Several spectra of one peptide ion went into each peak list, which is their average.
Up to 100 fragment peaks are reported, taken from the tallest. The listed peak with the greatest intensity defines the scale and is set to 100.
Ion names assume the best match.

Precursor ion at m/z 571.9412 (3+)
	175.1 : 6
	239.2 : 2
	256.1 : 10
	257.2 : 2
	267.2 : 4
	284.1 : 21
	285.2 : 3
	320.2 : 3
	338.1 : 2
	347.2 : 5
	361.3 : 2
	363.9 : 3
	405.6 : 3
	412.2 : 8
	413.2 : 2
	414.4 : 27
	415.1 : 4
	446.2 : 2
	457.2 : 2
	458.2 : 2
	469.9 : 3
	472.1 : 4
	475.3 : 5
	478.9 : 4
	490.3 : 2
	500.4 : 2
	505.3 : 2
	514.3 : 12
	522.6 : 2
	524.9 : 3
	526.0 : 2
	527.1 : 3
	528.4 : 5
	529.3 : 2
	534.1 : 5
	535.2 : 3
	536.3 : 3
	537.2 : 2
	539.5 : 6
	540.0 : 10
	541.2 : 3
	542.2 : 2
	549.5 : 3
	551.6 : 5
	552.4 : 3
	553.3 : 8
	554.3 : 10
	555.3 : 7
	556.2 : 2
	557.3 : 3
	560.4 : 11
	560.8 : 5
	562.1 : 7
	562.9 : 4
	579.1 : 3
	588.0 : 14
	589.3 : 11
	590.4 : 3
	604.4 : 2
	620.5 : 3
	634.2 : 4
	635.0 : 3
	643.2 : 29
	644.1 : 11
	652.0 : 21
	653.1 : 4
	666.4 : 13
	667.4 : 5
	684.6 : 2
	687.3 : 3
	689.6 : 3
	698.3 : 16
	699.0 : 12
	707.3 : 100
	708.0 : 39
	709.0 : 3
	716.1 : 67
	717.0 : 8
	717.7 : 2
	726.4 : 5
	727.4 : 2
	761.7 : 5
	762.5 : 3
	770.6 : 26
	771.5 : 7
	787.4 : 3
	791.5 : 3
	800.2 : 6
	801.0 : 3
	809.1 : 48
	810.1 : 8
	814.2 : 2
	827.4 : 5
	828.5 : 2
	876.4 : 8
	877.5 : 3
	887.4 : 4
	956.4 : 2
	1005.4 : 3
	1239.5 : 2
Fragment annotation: [(175.1, "y1 +R"), (347.2, "y3 +GD"), (475.3, "y4 +K"), (589.3, "y5 +N"), (726.4, "y6 +H"), (827.4, "y7 +T"), (414.4, "y7^2+"), (956.4, "y8 +E"), (478.9, "y8^2+"), (514.3, "y9^2+ +A"), (588.0, "y10^2+ +F"), (652.0, "y11^2+ +Q"), (716.1, "y12^2+ +Q"), (809.1, "y13^2+ +W"), (284.1, "b2 +PW"), (412.2, "b3 +Q"), (687.3, "b5 +QF"), (887.4, "b7 +AE"), (1239.5, "b10 +THN"), (770.6, "b13^2+ +KGD"), (554.3, "b9-H2O^2+"), (256.1, "a2"), (540.0, "b4 or y13^3+"), (643.2, "y11-H2O^2+ or y11-NH3^2+"), (707.3, "y12-H2O^2+ or y12-NH3^2+"), (413.2, "b3 iso1"), (590.4, "y5 iso1"), (727.4, "y6 iso1"), (828.5, "y7 iso1")]
Peptide matches:
- PWQQFAETHNKGDR (99%)
PTMs: none | Share of listed intensity explained: 58% | Cleavages seen: 12 of 13 | Protein: Small ribosomal subunit protein bS1 (rpsA, P0AG67) | Taxon: Escherichia coli | Order taken from the database: G12-D13

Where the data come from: Taxon: Escherichia coli. The method of fragmentation was CID. MS2 resolution: low (0.5 m/z tolerance).